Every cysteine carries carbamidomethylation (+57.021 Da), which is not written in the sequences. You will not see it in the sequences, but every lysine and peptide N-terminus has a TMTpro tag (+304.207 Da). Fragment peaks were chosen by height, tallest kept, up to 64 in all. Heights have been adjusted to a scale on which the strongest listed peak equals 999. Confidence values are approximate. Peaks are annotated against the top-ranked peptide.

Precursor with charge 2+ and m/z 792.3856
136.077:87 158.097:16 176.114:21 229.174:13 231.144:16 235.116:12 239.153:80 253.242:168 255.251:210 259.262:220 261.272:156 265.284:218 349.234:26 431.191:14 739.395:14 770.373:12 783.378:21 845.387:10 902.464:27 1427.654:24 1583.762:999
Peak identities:
- 845.387: y6
- 739.395: b4
- 902.464: b5 +Y
- 783.378: prec-H2O^2
- 1583.762: prec
- 136.077: immonium Y
Possible sequences: {"GTFEYEYSQR": "tentative, 60%"}

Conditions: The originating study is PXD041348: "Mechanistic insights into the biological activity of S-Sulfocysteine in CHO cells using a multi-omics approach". Sample: Cricetulus griseus. Recorded for this sample: run type: fraction series; strain: CHO-K1 GS; material: cells; extract: tryptic peptides, high pH reversed-phase fraction; fraction: fraction 2. The peptides result from digestion with trypsin. Instrument | timsTOF Pro.